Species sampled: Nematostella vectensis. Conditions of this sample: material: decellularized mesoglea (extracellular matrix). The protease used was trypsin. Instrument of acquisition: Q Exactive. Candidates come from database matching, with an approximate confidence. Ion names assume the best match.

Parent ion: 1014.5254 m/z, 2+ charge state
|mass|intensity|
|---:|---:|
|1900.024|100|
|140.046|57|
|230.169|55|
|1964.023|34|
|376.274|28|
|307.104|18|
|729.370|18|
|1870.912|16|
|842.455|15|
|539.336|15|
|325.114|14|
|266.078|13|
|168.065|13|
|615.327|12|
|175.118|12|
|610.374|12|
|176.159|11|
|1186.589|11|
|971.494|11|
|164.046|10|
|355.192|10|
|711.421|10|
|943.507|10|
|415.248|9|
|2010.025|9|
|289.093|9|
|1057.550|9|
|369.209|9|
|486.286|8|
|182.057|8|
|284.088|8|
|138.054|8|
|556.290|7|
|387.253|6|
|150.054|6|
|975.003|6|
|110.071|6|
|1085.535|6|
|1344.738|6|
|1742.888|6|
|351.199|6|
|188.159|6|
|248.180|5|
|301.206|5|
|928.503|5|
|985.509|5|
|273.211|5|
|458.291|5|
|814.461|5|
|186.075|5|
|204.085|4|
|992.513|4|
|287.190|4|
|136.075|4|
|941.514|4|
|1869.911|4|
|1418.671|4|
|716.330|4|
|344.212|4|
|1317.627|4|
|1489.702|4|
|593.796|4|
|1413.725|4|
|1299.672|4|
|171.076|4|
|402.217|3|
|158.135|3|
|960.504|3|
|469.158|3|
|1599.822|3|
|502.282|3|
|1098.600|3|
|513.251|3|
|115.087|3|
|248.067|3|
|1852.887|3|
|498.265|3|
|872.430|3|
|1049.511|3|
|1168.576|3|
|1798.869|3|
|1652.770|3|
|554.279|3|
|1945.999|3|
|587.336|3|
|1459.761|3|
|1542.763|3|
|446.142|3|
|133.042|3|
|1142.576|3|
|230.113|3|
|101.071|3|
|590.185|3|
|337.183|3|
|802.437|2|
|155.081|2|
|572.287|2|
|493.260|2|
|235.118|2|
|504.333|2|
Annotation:
376.274 → y1+ +K(tmt)
539.336 → y2+ +Y
610.374 → y3+ +A
711.421 → y4+ +T
943.507 → y6+ +TM
1057.550 → y7+ +N
593.796 → y8++ +E
1299.672 → y9+ +L
1413.725 → y10+ +N
1542.763 → y11+ +E
287.190 → b1+ +(tmt)-G
344.212 → b2+ +G
415.248 → b3+ +A
486.286 → b4+ +A
615.327 → b5+ +E
729.370 → b6+ +N
842.455 → b7+ +L
971.494 → b8+ +E
1085.535 → b9+ +N
1186.589 → b10+ +T
1317.627 → b11+ +M
1418.671 → b12+ +T
1489.702 → b13+ +A
1652.770 → b14+ +Y
1168.576 → b10-H2O+
387.253 → a3+
458.291 → a4+
587.336 → a5+
814.461 → a7+
136.075 → imm Y
230.169 → whole tag
Assignment: (tmt)-GGAAENLENTMTAYK(tmt)
Estimated confidence: confident
Modified residues: a TMT 6/10/11-plex tag on the N-terminus and a TMT 6/10/11-plex tag on K15
Elemental formula: C81[13C]8H144N20[15N]2O29S
Monoisotopic mass: 2027.0399 Da
Precursor mass error: -1.8 ppm
Cleavages seen: 14 of 14
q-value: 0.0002
Protein's organism: Nematostella vectensis
Measured neutral mass: 2027.036 Da
Residues whose order the peaks leave open: none